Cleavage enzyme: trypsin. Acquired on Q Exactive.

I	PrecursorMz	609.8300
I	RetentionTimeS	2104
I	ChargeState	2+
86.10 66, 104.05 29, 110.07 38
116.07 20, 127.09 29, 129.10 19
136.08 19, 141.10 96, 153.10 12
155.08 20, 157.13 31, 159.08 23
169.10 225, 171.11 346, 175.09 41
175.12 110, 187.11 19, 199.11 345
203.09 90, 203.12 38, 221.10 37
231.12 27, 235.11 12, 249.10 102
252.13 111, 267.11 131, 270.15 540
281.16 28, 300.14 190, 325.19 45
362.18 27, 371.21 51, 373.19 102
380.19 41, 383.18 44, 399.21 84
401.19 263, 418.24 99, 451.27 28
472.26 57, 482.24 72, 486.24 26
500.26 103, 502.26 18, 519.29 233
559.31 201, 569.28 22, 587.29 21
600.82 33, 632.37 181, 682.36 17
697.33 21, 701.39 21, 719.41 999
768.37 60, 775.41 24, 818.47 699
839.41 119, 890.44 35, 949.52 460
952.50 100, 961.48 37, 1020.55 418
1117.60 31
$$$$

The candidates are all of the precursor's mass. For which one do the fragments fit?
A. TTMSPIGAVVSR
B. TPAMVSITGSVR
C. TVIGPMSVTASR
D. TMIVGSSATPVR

Best fit: B
Totals of matched b and y ions: 3 for A, 15 for B, 3 for C and 4 for D.

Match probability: 0.99
Peak labels: immonium L/I (86.10), immonium M (104.05), PA-CO internal (141.10), TG internal (159.08), PA internal (169.10), a2 (171.11), AM-CO internal (175.09), y1 (175.12), VS internal (187.11), b2 (199.11), AM internal (203.09), MV-CO internal (203.12), MV internal (231.12), b3-H2O (252.13), b3 (270.15), PAM internal (300.14), a4 (373.19), b4-H2O (383.18), PAMV internal (399.21), b4 (401.19), y4 (418.24), a5 (472.26), b5-H2O (482.24), PAMVS internal (486.24), b5 (500.26), y5-NH3 (502.26), y5 (519.29), y11^2 (559.31), b6-H2O (569.28), b6 (587.29), parent-H2O^2 (600.82), y6 (632.37), b7-H2O (682.36), y7-H2O (701.39), y7 (719.41), y8 (818.47), y9 (949.52), y10 (1020.55), y11 (1117.60)